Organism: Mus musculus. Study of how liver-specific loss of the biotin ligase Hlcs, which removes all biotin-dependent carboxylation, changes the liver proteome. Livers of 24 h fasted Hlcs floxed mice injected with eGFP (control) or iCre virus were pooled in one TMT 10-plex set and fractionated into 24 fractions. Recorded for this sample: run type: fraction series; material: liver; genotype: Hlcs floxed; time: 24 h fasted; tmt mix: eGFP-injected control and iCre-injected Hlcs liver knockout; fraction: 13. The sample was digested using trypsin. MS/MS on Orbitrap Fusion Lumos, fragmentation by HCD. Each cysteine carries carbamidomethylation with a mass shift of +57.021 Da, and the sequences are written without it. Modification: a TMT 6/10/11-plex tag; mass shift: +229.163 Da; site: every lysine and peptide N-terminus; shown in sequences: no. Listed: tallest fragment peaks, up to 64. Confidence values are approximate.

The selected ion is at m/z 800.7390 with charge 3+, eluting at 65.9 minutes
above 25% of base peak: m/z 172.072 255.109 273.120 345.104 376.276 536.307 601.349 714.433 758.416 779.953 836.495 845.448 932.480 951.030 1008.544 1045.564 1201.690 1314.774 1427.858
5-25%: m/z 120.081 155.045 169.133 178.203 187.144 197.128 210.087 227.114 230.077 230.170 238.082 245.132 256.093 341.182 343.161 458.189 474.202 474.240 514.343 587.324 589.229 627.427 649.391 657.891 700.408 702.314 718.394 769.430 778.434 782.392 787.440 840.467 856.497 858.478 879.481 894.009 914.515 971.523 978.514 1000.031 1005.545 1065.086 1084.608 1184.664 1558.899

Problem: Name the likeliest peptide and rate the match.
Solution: EDLISAFGTDDQTEICK
Conf.: 0.99
Not ruled out: none found

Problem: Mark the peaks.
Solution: y1 (376.276); y2 (536.307); y3 (649.391); y4 (778.434); y5 (879.481); b2 (474.240); b3 (587.324); b4 (700.408); b5 (787.440); b6 (858.478); b7 (1005.545); b5-H2O (769.430); b6-H2O (840.467); immonium F (120.081); tag ion (230.170)

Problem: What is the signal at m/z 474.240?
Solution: At m/z 474.240 the ion is b2, which denotes the first 2 residues (ED), charge 1+.